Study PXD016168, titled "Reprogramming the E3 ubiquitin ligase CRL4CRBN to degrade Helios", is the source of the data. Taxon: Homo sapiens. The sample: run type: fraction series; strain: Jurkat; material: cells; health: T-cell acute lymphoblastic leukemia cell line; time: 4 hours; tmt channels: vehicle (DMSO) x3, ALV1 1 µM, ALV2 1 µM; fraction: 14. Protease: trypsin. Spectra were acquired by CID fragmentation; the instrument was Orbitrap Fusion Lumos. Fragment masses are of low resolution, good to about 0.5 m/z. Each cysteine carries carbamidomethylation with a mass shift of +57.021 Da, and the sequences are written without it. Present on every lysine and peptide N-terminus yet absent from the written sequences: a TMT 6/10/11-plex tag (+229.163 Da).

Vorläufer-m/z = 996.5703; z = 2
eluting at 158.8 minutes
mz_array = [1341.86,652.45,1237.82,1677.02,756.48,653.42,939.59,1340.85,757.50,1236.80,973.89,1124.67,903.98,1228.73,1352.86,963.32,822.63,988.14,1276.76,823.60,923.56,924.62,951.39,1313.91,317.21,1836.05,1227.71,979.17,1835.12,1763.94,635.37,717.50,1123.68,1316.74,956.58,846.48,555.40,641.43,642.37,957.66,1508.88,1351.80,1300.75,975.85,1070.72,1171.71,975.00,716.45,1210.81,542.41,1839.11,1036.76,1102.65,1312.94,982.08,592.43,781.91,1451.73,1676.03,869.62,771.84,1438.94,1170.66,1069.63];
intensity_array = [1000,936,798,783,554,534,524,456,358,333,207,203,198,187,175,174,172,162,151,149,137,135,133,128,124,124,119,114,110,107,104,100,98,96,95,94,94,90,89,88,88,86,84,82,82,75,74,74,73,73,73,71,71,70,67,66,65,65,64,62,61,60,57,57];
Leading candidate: SPAGVDLSLTGLPPPVSR
Confidence: 99%
Mods: only the fixed ones | Formula: C86[13C]4H151N22[15N]O27 | Calculated mass: 1991.1254 Da | Precursor error: +0.3 ppm | Backbone bonds with an ion: 11 of 17 | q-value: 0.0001 | Protein: Centrosomal protein of 131 kDa (CEP131, Q9UPN4) | Neutral mass: 1991.126 Da | Order taken from the database: P2-G4, P14-R18
Explained peaks: 555.40 [y5+], 652.45 [y6+], 822.63 [y8+], 923.56 [y9+], 1036.76 [y10+], 1123.68 [y11+], 1236.80 [y12+], 1351.80 [y13+], 1676.03 [y17+], 317.21 [b1+], 542.41 [b4+], 641.43 [b5+], 756.48 [b6+], 869.62 [b7+], 956.58 [b8+], 1069.63 [b9+], 1170.66 [b10+], 1227.71 [b11+], 1340.85 [b12+], 635.37 [y6-NH3+], 1210.81 [b11-NH3+], 1312.94 [a12+]